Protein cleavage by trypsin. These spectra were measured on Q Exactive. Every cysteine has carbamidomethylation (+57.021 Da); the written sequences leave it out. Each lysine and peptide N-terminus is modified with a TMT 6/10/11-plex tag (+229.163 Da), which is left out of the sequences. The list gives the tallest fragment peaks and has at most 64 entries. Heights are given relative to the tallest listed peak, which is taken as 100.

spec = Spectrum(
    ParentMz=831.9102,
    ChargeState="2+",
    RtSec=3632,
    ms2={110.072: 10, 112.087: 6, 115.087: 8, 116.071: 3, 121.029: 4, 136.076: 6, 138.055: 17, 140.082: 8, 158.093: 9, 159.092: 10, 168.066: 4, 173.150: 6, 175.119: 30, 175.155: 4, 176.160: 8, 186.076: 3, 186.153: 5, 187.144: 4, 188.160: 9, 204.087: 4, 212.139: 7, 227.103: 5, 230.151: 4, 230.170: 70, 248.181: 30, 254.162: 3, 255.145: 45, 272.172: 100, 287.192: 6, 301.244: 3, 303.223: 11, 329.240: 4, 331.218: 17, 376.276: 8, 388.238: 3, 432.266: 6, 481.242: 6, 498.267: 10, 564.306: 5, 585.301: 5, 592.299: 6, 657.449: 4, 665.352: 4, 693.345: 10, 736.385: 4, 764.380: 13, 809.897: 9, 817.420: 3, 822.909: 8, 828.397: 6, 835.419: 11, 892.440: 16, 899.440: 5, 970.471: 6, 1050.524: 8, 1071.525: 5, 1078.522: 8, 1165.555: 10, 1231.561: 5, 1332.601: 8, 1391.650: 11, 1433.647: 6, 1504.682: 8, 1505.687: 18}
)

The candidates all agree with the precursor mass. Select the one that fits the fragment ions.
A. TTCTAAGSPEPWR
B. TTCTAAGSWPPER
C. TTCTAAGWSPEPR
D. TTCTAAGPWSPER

Candidate C: TTCTAAGWSPEPR. b and y ions that find a matching peak: 14 for A, 16 for B, 20 for C and 14 for D.

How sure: 99%
Fragment ions:
imm. R-NH3: 112.09
y1-NH3+: 158.09
imm. W: 159.09
y1+: 175.12
int(PE): 227.10
intact tag: 230.17
y2-H2O+: 254.16
y2-NH3+: 255.15
y2+: 272.17
a1+: 303.22
b1+: 331.22
b2+: 432.27
y4-NH3+: 481.24
y4+: 498.27
a3+: 564.31
y5+: 585.30
b3+: 592.30
a4+: 665.35
b4+: 693.35
a5+: 736.39
b5+: 764.38
prec-H2O++: 822.91
y7+: 828.40
b6+: 835.42
b7+: 892.44
y8+: 899.44
y9+: 970.47
a8+: 1050.52
y10+: 1071.53
b8+: 1078.52
b9+: 1165.56
y11+: 1231.56
y12+: 1332.60
b11+: 1391.65